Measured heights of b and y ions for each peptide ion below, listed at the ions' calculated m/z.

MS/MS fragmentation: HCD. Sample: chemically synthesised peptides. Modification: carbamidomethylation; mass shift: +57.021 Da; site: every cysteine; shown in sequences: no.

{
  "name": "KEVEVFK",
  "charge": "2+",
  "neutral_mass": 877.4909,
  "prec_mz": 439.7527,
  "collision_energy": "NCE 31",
  "mz": [147.1128, 258.1448, 293.1658, 294.1812, 311.1840, 357.2133, 375.7053, 393.2496, 486.2558, 522.2922, 585.3243, 621.3607, 732.3926, 750.4033],
  "intensity": [999, 252, 63, 390, 148, 23, 78, 204, 120, 151, 169, 206, 388, 316],
  "label": ["y1", "b2", "b5²⁺", "y2", "y5²⁺", "b3", "y6²⁺", "y3", "b4", "y4", "b5", "y5", "b6", "y6"]
}

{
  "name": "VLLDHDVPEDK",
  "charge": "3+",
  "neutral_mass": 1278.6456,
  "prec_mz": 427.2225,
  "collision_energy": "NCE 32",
  "mz": [147.1128, 213.1598, 262.1397, 347.1819, 420.1983, 477.7118, 488.2351, 534.2538, 567.2773, 587.3035, 590.7958, 693.3566, 702.3304, 792.4250, 839.3893, 954.4163, 1067.5004],
  "intensity": [819, 357, 999, 27, 710, 402, 959, 937, 26, 156, 740, 344, 275, 43, 54, 67, 15],
  "label": ["y1", "b2", "y2", "b6²⁺", "y7²⁺", "y8²⁺", "y4", "y9²⁺", "b10²⁺", "y5", "y10²⁺", "b6", "y6", "b7", "y7", "y8", "y9"]
}

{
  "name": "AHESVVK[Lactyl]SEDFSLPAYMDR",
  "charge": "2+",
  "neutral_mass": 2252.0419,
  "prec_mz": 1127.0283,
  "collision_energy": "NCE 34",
  "mz": [175.1190, 209.1033, 338.1459, 425.1779, 524.2463, 623.3148, 752.3396, 1099.5240, 1430.6256, 1630.7417, 1729.8102],
  "intensity": [999, 475, 304, 124, 233, 245, 313, 262, 371, 193, 226],
  "label": ["y1", "b2", "b3", "b4", "b5", "b6", "y6", "y9", "y12", "y13", "y14"]
}

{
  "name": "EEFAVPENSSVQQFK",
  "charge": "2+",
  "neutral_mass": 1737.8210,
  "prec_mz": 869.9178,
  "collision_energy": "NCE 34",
  "mz": [147.1128, 259.0925, 294.1812, 406.1609, 422.2398, 477.1980, 550.2984, 576.2664, 582.2882, 631.8224, 649.3668, 736.3988, 823.4308, 937.4738, 1066.5164, 1163.5691, 1262.6376, 1333.6747],
  "intensity": [25, 336, 39, 314, 30, 205, 120, 21, 56, 12, 62, 49, 46, 102, 55, 999, 53, 15],
  "label": ["y1", "b2", "y2", "b3", "y3", "b4", "y4", "b5", "y10²⁺", "y11²⁺", "y5", "y6", "y7", "y8", "y9", "y10", "y11", "y12"]
}

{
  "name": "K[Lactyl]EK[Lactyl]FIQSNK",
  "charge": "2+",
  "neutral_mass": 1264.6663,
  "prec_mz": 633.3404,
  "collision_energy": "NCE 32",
  "mz": [147.1128, 261.1557, 330.1660, 348.1878, 459.7502, 468.7611, 476.2463, 530.2820, 589.3304, 677.3505, 736.3988, 790.4345, 936.5149, 1005.5251, 1065.5575, 1119.5681],
  "intensity": [970, 175, 222, 370, 42, 127, 204, 485, 216, 281, 205, 191, 999, 43, 300, 16],
  "label": ["y1", "y2", "b2", "y3", "b6²⁺", "y7²⁺", "y4", "b3", "y5", "b4", "y6", "b5", "y7", "b7", "y8", "b8"]
}

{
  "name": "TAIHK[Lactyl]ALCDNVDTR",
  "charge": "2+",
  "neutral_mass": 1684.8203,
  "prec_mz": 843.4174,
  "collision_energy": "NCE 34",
  "mz": [173.0921, 175.1190, 276.1666, 391.1936, 423.2350, 604.3049, 623.3511, 694.3882, 719.3318, 807.4723, 1082.5299],
  "intensity": [140, 380, 999, 53, 298, 280, 253, 179, 57, 82, 45],
  "label": ["b2", "y1", "y2", "y3", "b4", "y5", "b5", "b6", "y6", "b7", "b9"]
}

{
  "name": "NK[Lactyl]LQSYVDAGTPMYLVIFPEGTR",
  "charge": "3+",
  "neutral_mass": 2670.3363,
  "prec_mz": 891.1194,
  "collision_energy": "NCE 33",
  "mz": [175.1190, 276.1666, 280.1454, 315.1663, 333.1881, 428.2504, 453.2400, 462.2307, 546.2720, 556.3090, 559.2834, 574.7828, 643.3409, 706.3519, 739.3532, 806.4043, 819.4359, 905.4727, 918.5043, 1020.4996, 1031.5884, 1091.5367, 1148.5582, 1194.6517, 1198.5958, 1249.6060, 1325.6923, 1422.7450],
  "intensity": [326, 23, 21, 694, 218, 279, 37, 37, 41, 133, 583, 25, 84, 847, 35, 105, 999, 115, 734, 87, 517, 70, 59, 319, 63, 166, 111, 415],
  "label": ["y1", "y2", "y5²⁺", "b2", "y3", "b3", "b7²⁺", "y4", "b9²⁺", "b4", "y5", "b10²⁺", "b5", "y6", "b13²⁺", "b6", "y7", "b7", "y8", "b8", "y9", "b9", "b10", "y10", "b21²⁺", "b11", "y11", "y12"]
}

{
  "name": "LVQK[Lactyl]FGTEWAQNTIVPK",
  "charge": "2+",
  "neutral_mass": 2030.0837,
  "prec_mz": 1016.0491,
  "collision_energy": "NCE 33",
  "mz": [147.1128, 213.1598, 244.1656, 341.2183, 343.2340, 456.3181, 541.3344, 557.3657, 671.4086, 688.4028, 799.4672, 870.5043, 975.5146, 1056.5836, 1185.6262, 1286.6740, 1343.6954, 1490.7638, 1818.9385],
  "intensity": [181, 168, 999, 370, 241, 35, 282, 71, 53, 36, 42, 95, 33, 141, 135, 59, 267, 204, 40],
  "label": ["y1", "b2", "y2", "b3", "y3", "y4", "b4", "y5", "y6", "b5", "y7", "y8", "b8", "y9", "y10", "y11", "y12", "y13", "y15"]
}

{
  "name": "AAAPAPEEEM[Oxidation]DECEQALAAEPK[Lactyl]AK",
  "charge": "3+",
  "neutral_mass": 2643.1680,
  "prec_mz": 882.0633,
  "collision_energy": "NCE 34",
  "mz": [143.0815, 147.1128, 214.1186, 218.1499, 311.1714, 382.2085, 418.2660, 515.3188, 644.3614, 715.3985, 786.4356, 866.3890, 899.5197, 970.5568],
  "intensity": [186, 137, 167, 82, 182, 330, 70, 999, 169, 491, 685, 48, 446, 205],
  "label": ["b2", "y1", "b3", "y2", "b4", "b5", "y3", "y4", "y5", "y6", "y7", "b9", "y8", "y9"]
}

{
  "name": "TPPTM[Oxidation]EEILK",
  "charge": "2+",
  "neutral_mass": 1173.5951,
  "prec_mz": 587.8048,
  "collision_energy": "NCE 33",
  "mz": [147.1128, 199.1077, 260.1969, 296.1605, 373.2809, 397.2082, 488.7546, 502.3235, 537.2810, 631.3661, 778.4015, 802.3287, 879.4492, 915.4128, 976.5020, 1073.5547],
  "intensity": [479, 571, 199, 38, 47, 42, 247, 59, 859, 39, 61, 34, 148, 31, 999, 38],
  "label": ["y1", "b2", "y2", "b3", "y3", "b4", "y8²⁺", "y4", "y9²⁺", "y5", "y6", "b7", "y7", "b8", "y8", "y9"]
}

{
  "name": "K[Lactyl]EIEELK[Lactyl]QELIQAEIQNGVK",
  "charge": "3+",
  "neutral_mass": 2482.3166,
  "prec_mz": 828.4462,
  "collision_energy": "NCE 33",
  "mz": [147.1128, 246.1812, 303.2027, 330.1660, 417.2456, 443.2500, 493.7669, 507.7713, 545.3042, 571.8006, 572.2926, 636.3219, 658.3882, 692.8640, 701.3352, 787.4308, 813.4352, 814.4193, 858.4680, 986.5266, 1014.5353, 1099.6106, 1142.5940, 1212.6947, 1271.6366, 1341.7373, 1384.7206, 1469.7958, 1497.8047],
  "intensity": [170, 40, 128, 380, 348, 405, 44, 369, 365, 59, 296, 355, 447, 21, 342, 616, 85, 645, 999, 885, 398, 633, 165, 217, 369, 105, 108, 49, 30],
  "label": ["y1", "y2", "y3", "b2", "y4", "b3", "y9²⁺", "b7²⁺", "y5", "b8²⁺", "b4", "b9²⁺", "y6", "b10²⁺", "b5", "y7", "b12²⁺", "b6", "y8", "y9", "b7", "y10", "b8", "y11", "b9", "y12", "b10", "y13", "b11"]
}

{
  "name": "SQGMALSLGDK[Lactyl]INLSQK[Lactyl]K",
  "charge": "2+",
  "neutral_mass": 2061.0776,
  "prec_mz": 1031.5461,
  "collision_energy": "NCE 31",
  "mz": [147.1128, 216.0979, 273.1194, 347.2289, 404.1598, 475.1969, 475.2875, 562.3195, 588.2810, 675.4036, 694.3932, 737.9092, 788.3971, 789.4465, 794.4512, 902.5306, 958.4933, 1102.6466, 1274.6951],
  "intensity": [235, 167, 941, 554, 149, 611, 113, 999, 38, 64, 87, 52, 122, 347, 52, 144, 28, 96, 36],
  "label": ["y1", "b2", "b3", "y2", "b4", "b5", "y3", "y4", "b6", "y5", "y11²⁺", "y12²⁺", "b8", "y6", "y13²⁺", "y7", "b17²⁺", "y8", "y10"]
}